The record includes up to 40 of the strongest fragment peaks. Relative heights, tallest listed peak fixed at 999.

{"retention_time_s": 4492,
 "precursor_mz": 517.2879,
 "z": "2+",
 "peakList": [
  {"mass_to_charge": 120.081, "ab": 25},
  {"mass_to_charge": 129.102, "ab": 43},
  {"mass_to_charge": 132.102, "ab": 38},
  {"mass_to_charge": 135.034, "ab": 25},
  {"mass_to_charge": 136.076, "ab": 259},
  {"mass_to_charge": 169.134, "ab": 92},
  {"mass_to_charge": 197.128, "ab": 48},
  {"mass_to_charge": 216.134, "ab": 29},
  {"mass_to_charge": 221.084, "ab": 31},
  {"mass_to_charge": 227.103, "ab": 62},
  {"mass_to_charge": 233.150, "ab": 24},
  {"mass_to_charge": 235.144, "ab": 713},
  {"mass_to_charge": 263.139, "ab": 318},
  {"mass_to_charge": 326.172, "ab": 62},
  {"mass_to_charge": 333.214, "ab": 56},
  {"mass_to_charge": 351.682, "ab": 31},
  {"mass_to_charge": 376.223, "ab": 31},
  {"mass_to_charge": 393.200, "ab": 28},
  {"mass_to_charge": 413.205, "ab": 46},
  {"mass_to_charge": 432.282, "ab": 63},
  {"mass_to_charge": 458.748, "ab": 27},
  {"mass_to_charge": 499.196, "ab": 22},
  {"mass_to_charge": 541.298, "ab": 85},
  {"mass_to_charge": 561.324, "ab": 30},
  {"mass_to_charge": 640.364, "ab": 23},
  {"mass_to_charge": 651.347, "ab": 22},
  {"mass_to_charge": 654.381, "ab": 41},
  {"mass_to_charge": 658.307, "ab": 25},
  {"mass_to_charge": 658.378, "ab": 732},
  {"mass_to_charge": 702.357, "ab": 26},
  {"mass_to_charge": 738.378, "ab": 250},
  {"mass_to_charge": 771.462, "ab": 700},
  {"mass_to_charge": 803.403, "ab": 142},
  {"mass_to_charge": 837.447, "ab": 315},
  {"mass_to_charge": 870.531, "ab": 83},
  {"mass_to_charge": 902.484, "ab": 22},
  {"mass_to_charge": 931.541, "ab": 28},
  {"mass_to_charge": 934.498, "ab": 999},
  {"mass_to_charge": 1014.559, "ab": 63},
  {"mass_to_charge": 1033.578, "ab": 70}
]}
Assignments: 132.102 (y1), 233.150 (y2), 651.347 (y5), 738.378 (y6), 837.447 (y7), 934.498 (y8), 197.128 (b2), 458.748 (y8-H2O²⁺), 169.134 (a2), 702.357 (int(PVSRDF)), 120.081 (imm(F))
Interpretation: VPVSRDFTL
Est. probability: 99%
Modifications: none
Precursor error: +0.8 ppm
Intensity explained: 33%
Bonds covered: 6 of 8
Taxon: Homo sapiens
Measured neutral mass: 1032.561 Da
Order taken from the database: R5-F7
Probably mixed in: YVLPEVSKV (2+, m/z 517.30): 263.139 (b2), 333.214 (y3), 376.223 (b3), 432.282 (y4), 561.324 (y5), 658.378 (y6), 771.462 (y7), 870.531 (y8)

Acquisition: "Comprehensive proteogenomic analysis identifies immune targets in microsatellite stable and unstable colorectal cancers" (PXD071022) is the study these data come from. Sample organism: Homo sapiens. Recorded for this sample: material: primary tumor tissue (rectum); clinical group: rectum adenocarcinoma; extract: HLA class I peptides (W6/32 immunoprecipitation). The peptides were measured without protease digestion. Mass spectrometer: Orbitrap Ascend.